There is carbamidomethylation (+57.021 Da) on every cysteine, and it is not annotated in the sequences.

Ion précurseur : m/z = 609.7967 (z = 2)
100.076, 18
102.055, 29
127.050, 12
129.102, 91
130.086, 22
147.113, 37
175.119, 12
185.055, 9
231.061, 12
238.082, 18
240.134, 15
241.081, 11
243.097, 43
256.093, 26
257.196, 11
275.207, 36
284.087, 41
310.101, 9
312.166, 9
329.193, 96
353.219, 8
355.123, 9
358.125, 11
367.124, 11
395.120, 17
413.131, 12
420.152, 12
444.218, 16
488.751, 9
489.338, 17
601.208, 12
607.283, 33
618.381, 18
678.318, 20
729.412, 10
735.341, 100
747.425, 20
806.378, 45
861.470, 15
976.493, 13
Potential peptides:
#1 [+27.9949]-VDDNEETIKK [fairly confident]
Mods: formylation on the N-terminus
Molecular formula: C50H83N13O22
Error: +1.1 ppm
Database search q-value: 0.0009
Neutral mass: 1217.579 Da
Residues the ladder does not order: V1-D2, T7-I8
Matched peaks:
100.076, 18 a1
102.055, 29 immonium E
127.050, 12 ?
129.102, 91 y1-H2O
130.086, 22 y1-NH3
147.113, 37 y1
175.119, 12 ?
185.055, 9 ?
231.061, 12 ?
238.082, 18 ?
240.134, 15 ?
241.081, 11 ?
243.097, 43 b2
256.093, 26 ?
257.196, 11 y2-H2O
275.207, 36 y2
284.087, 41 ?
310.101, 9 ?
312.166, 9 ?
329.193, 96 ?
353.219, 8 ?
355.123, 9 ?
358.125, 11 b3
367.124, 11 ?
395.120, 17 ?
413.131, 12 ?
420.152, 12 ?
444.218, 16 ?
488.751, 9 y8²⁺
489.338, 17 y4
601.208, 12 b5
607.283, 33 ?
618.381, 18 y5
678.318, 20 ?
729.412, 10 y6-H2O
735.341, 100 ?
747.425, 20 y6
806.378, 45 ?
861.470, 15 y7
976.493, 13 y8

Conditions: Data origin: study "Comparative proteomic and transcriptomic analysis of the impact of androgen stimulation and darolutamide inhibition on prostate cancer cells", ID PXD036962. Origin (species): Homo sapiens. Recorded for this sample: strain: VCaP; material: prostate cancer cell line. The protease here was trypsin. Tandem mass spectra were obtained on Q Exactive Plus by means of HCD fragmentation.